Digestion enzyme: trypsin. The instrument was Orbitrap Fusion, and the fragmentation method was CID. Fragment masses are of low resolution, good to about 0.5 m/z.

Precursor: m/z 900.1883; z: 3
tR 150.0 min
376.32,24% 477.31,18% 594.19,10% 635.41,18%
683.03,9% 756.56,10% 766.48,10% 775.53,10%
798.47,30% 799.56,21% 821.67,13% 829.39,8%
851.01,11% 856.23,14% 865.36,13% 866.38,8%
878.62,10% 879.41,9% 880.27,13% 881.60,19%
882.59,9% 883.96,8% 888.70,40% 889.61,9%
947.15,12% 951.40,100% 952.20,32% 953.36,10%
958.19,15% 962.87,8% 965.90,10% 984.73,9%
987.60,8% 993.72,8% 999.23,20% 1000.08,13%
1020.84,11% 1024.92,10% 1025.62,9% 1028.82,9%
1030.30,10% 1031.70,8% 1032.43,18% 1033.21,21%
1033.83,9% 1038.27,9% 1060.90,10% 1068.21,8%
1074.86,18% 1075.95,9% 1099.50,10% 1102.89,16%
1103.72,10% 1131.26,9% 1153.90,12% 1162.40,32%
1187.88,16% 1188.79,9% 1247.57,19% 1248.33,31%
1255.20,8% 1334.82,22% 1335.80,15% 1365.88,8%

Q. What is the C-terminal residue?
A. Lysine (K).

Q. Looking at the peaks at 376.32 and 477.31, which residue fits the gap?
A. Difference 100.99, in line with threonine (T) (residue mass 101.05).

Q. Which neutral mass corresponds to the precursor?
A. From (m/z − 1.00728) × 3 we get 2697.543 Da.

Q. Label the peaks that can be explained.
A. y1 +K[+229.1629] = 376.32, y2 +T = 477.31, y4 +SA = 635.41, y5 +Y = 798.47, y7 +NI = 1025.62, y10(2+) +PIE = 683.03, y11(2+) +F = 756.56, y15(2+) = 962.87, b5 = 775.53, b6 +L = 888.70, b9 +GEI = 1187.88, b10 +F = 1334.82, b15(2+) = 951.40, b19(2+) = 1162.40, b18-H2O(2+) = 1102.89, b6 iso1 = 889.61, b9 iso1 = 1188.79, b10 iso1 = 1335.80

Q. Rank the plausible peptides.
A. [+229.1629]-VLLYGLGEIFPIENIYSATK[+229.1629] (0.99)

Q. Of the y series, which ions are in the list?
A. y1, y2, y4, y5, y7, y10, y11 and y15.